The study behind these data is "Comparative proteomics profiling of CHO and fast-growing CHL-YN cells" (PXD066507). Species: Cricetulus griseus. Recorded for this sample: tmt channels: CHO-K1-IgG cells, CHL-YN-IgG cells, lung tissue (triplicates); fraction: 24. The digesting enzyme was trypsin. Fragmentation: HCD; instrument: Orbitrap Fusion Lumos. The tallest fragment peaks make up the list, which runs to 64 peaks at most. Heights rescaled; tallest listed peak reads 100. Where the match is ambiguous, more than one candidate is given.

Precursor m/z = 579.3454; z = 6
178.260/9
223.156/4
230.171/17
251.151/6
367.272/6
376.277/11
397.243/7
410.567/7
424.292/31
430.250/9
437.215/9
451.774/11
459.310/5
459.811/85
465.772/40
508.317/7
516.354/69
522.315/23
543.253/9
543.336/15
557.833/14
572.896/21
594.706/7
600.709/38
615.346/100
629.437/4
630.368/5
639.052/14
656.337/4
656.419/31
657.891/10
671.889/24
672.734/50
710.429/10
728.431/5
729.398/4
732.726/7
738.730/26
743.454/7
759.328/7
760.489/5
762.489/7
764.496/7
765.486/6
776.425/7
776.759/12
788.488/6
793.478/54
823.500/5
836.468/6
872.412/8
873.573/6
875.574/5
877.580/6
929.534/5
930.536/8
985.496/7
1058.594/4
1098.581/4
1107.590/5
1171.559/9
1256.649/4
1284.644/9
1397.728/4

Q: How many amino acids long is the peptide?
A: A total of 24 residues.

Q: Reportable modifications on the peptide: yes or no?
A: Yes - a TMT 6/10/11-plex tag on the N-terminus, a TMT 6/10/11-plex tag on K23 and a TMT 6/10/11-plex tag on K24.

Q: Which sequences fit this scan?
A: [TMT6plex]-AEIIHHLADLLTDQREEILLANK[TMT6plex]K[TMT6plex]
Conf.: 0.99

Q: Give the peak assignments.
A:
* 376.277 = y1
* 367.272 = y2(2+)
* 424.292 = y3(2+)
* 459.811 = y4(2+)
* 516.354 = y5(2+)
* 572.896 = y6(2+)
* 629.437 = y7(2+)
* 600.709 = y11(3+)
* 639.052 = y12(3+)
* 672.734 = y13(3+)
* 710.429 = y14(3+)
* 430.250 = b2
* 543.336 = b3
* 656.419 = b4
* 793.478 = b5
* 397.243 = b5(2+)
* 930.536 = b6
* 465.772 = b6(2+)
* 522.315 = b7(2+)
* 557.833 = b8(2+)
* 615.346 = b9(2+)
* 410.567 = b9(3+)
* 671.889 = b10(2+)
* 728.431 = b11(2+)
* 836.468 = b13(2+)
* 1107.590 = b17(2+)
* 738.730 = b17(3+)
* 776.425 = b18(3+)
* 1098.581 = b17-H2O(2+)
* 765.486 = a5
* 223.156 = internal IH-CO
* 251.151 = internal IH
* 437.215 = internal HLAD
* 543.253 = internal QREE
* 230.171 = intact tag
* 776.759 = b18(3+) 13C

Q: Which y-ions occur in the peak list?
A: y1, y2, y3, y4, y5, y6, y7, y11, y12, y13 and y14.

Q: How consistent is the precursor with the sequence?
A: Theoretical m/z = 579.3444, thus error = +1.7 ppm.